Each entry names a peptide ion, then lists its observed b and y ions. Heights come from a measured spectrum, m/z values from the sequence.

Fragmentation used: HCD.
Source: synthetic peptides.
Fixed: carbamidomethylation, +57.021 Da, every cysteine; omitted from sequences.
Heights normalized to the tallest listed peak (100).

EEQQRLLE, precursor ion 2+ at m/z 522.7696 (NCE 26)
148.060 = 100 [y1]
259.092 = 15 [b2]
261.145 = 71 [y2]
392.701 = 45 [b6(2+)]
449.243 = 16 [b7(2+)]
530.330 = 51 [y4]
658.388 = 60 [y5]
671.311 = 33 [b5]
784.395 = 67 [b6]
786.447 = 70 [y6]
897.479 = 38 [b7]

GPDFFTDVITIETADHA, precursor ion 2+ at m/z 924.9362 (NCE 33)
155.081 = 15 [b2]
227.114 = 34 [y2]
270.108 = 100 [b3]
342.141 = 20 [y3]
413.178 = 14 [y4]
417.177 = 32 [b4]
514.226 = 30 [y5]
564.245 = 11 [b5]
643.268 = 30 [y6]
665.293 = 5 [b6]
756.352 = 16 [y7]
780.320 = 7 [b7]
857.400 = 44 [y8]
879.388 = 7 [b8]
970.484 = 38 [y9]
992.472 = 3 [b9]
1069.552 = 18 [y10]
1093.520 = 1 [b10]
1184.579 = 22 [y11]
1285.627 = 48 [y12]
1432.695 = 24 [y13]
1579.764 = 4 [y14]
1694.791 = 3 [y15]

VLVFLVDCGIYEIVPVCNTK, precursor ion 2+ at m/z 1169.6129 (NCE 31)
213.160 = 14 [b2]
248.160 = 1 [y2]
312.228 = 11 [b3]
362.203 = 5 [y3]
459.297 = 13 [b4]
522.234 = 15 [y4]
572.381 = 13 [b5]
621.302 = 1 [y5]
671.449 = 5 [b6]
718.355 = 100 [y6]
786.476 = 2 [b7]
817.424 = 17 [y7]
930.508 = 6 [y8]
1003.528 = 5 [b9]
1059.550 = 6 [y9]
1116.612 = 3 [b10]
1222.614 = 11 [y10]
1392.719 = 5 [y12]
1408.718 = 2 [b12]
1552.750 = 3 [y13]
1667.777 = 7 [y14]
1766.845 = 5 [y15]
1879.929 = 1 [y16]

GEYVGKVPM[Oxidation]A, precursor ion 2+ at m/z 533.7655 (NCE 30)
187.071 = 25 [b2]
237.090 = 7 [y2]
334.143 = 100 [y3]
350.135 = 42 [b3]
433.212 = 12 [y4]
440.733 = 8 [y8(2+)]
449.203 = 6 [b4]
618.328 = 76 [y6]
717.396 = 31 [y7]
733.388 = 18 [b7]
880.460 = 11 [y8]

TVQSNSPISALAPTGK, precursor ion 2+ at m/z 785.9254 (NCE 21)
147.113 = 2 [y1]
201.123 = 12 [b2]
204.134 = 3 [y2]
305.182 = 2 [y3]
329.182 = 20 [b3]
402.235 = 80 [y4]
416.214 = 6 [b4]
473.272 = 32 [y5]
477.785 = 1 [y10(2+)]
530.257 = 6 [b5]
586.356 = 8 [y6]
617.289 = 17 [b6]
657.393 = 6 [y7]
685.867 = 100 [y14(2+)]
735.402 = 3 [y15(2+)]
744.425 = 14 [y8]
827.426 = 5 [b8]
857.509 = 1 [y9]
914.458 = 2 [b9]
954.562 = 50 [y10]
985.495 = 4 [b10]
1041.594 = 25 [y11]
1098.579 = 14 [b11]
1155.637 = 14 [y12]
1169.616 = 28 [b12]
1242.669 = 36 [y13]
1370.727 = 9 [y14]

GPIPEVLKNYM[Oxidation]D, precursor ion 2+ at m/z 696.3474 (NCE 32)
134.045 = 1 [y1]
155.081 = 100 [b2]
268.166 = 14 [b3]
281.080 = 9 [y2]
444.144 = 3 [y3]
558.186 = 3 [y4]
562.768 = 49 [y9(2+)]
593.329 = 1 [b6]
686.281 = 18 [y5]
799.365 = 16 [y6]
898.434 = 17 [y7]
1027.476 = 9 [y8]
1124.529 = 49 [y9]
1237.613 = 2 [y10]

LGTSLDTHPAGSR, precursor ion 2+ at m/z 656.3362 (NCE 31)
171.113 = 8 [b2]
175.119 = 5 [y1]
262.151 = 2 [y2]
272.160 = 6 [b3]
312.664 = 3 [y6(2+)]
319.172 = 8 [y3]
359.193 = 5 [b4]
363.188 = 5 [y7(2+)]
390.210 = 5 [y4]
420.702 = 4 [y8(2+)]
472.277 = 2 [b5]
477.244 = 9 [y9(2+)]
487.262 = 100 [y5]
520.760 = 20 [y10(2+)]
569.280 = 4 [b12(2+)]
571.283 = 25 [y11(2+)]
587.304 = 5 [b6]
599.794 = 30 [y12(2+)]
624.321 = 29 [y6]
688.351 = 2 [b7]
725.369 = 36 [y7]
825.410 = 15 [b8]
840.396 = 45 [y8]
953.480 = 16 [y9]
993.500 = 2 [b10]
1040.512 = 14 [y10]
1141.560 = 3 [y11]
1198.581 = 4 [y12]

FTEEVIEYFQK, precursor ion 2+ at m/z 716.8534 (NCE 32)
147.113 = 28 [y1]
249.123 = 47 [b2]
275.171 = 30 [y2]
378.166 = 16 [b3]
422.240 = 50 [y3]
507.209 = 30 [b4]
585.303 = 64 [y4]
606.277 = 8 [b5]
714.346 = 76 [y5]
827.430 = 100 [y6]
926.498 = 56 [y7]
1055.541 = 50 [y8]
1184.583 = 56 [y9]
1285.631 = 17 [y10]

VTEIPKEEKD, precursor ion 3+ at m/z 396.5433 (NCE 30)
134.045 = 4 [y1]
201.123 = 6 [b2]
262.140 = 7 [y2]
373.190 = 41 [y6(2+)]
391.182 = 5 [y3]
429.732 = 12 [y7(2+)]
494.253 = 3 [y8(2+)]
520.225 = 9 [y4]
544.777 = 22 [y9(2+)]
648.320 = 9 [y5]
745.373 = 100 [y6]
858.457 = 17 [y7]

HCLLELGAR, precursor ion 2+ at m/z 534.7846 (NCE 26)
175.119 = 5 [y1]
298.097 = 58 [b2]
303.178 = 5 [y3]
411.181 = 15 [b3]
416.262 = 15 [y4]
466.255 = 16 [y8(2+)]
524.265 = 9 [b4]
545.304 = 18 [y5]
653.308 = 10 [b5]
658.388 = 43 [y6]
766.392 = 3 [b6]
771.472 = 71 [y7]
823.413 = 2 [b7]
894.450 = 3 [b8]
931.503 = 100 [y8]

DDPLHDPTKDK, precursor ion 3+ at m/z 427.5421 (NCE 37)
147.113 = 27 [y1]
231.061 = 25 [b2]
262.140 = 44 [y2]
294.671 = 20 [y5(2+)]
328.114 = 3 [b3]
390.235 = 22 [y3]
420.714 = 46 [y7(2+)]
477.256 = 10 [y8(2+)]
491.282 = 25 [y4]
525.783 = 7 [y9(2+)]
578.257 = 2 [b5]
588.335 = 100 [y5]
703.362 = 25 [y6]
840.421 = 17 [y7]
953.505 = 3 [y8]

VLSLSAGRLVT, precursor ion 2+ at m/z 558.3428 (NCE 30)
120.066 = 14 [y1]
213.160 = 47 [b2]
219.134 = 4 [y2]
300.192 = 23 [b3]
352.208 = 2 [y7(2+)]
392.737 = 4 [b8(2+)]
413.276 = 2 [b4]
449.279 = 3 [b9(2+)]
452.267 = 2 [y9(2+)]
498.814 = 2 [b10(2+)]
500.308 = 3 [b5]
545.341 = 19 [y5]
616.378 = 25 [y6]
703.410 = 82 [y7]
784.468 = 10 [b8]
816.494 = 21 [y8]
897.552 = 10 [b9]
903.526 = 100 [y9]
996.620 = 4 [b10]
1016.610 = 6 [y10]

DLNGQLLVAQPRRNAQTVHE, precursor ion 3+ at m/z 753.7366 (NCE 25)
148.060 = 2 [y1]
229.118 = 11 [b2]
285.119 = 7 [y2]
343.161 = 4 [b3]
400.183 = 3 [b4]
528.241 = 3 [b5]
641.325 = 3 [b6]
668.347 = 3 [y11(2+)]
703.866 = 7 [y12(2+)]
753.400 = 100 [y13(2+)]
754.409 = 83 [b7]
809.942 = 21 [y14(2+)]
866.484 = 24 [y15(2+)]
930.514 = 11 [y16(2+)]
959.024 = 29 [y17(2+)]
988.045 = 10 [b18(2+)]
1016.046 = 32 [y18(2+)]
1056.575 = 1 [b19(2+)]

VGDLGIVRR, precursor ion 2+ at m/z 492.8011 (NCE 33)
157.097 = 5 [b2]
175.119 = 27 [y1]
272.124 = 24 [b3]
300.701 = 5 [y5(2+)]
331.220 = 2 [y2]
357.243 = 100 [y6(2+)]
385.208 = 1 [b4]
414.756 = 9 [y7(2+)]
430.288 = 3 [y3]
442.230 = 3 [b5]
443.267 = 12 [y8(2+)]
543.373 = 3 [y4]
555.314 = 2 [b6]
600.394 = 12 [y5]
654.382 = 1 [b7]
713.478 = 3 [y6]
810.483 = 7 [b8]
828.505 = 13 [y7]
885.526 = 5 [y8]